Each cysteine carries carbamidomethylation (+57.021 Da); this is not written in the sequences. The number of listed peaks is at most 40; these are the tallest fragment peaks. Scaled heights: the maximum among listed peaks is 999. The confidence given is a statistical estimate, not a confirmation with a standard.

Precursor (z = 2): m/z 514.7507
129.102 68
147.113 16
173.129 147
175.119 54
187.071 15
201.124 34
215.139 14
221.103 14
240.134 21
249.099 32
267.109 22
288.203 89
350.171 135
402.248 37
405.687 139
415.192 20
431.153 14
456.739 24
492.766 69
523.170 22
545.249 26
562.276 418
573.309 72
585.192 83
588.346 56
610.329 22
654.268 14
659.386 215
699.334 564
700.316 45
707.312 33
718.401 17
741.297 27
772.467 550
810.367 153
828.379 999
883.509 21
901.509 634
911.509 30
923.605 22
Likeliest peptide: SIQ[Deamidated]HCNIR
Conf.: firm
Modified residues: deamidation on Q3
Monoisotopic mass: 1027.4869 Da
Mass error: -0.1 ppm
Matched intensity: 51%
Bonds covered: 6 of 7
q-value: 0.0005
Protein match: Fibrillin-1 (FBN1, P35555)
Position in protein: 115-122
Stretches of unproven order: S1-I2
Peaks accounted for: a2 173.129, y1 175.119, b2 201.124, int. Q[Deamidated]H 267.109, y2 288.203, y5 2+ 350.171, y3 402.248, y4-NH3 545.249, y4 562.276, y5 699.334, b6 741.297, y6 828.379

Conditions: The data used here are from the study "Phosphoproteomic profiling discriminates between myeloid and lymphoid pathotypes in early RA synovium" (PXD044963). Sample species: Homo sapiens. Sample details: material: synovial tissue biopsy; clinical group: rheumatoid arthritis, myeloid pathotype; treatment: none (treatment-naive); extract: total proteome. Enzymatic digestion was performed using trypsin. The measurements were made on Q Exactive.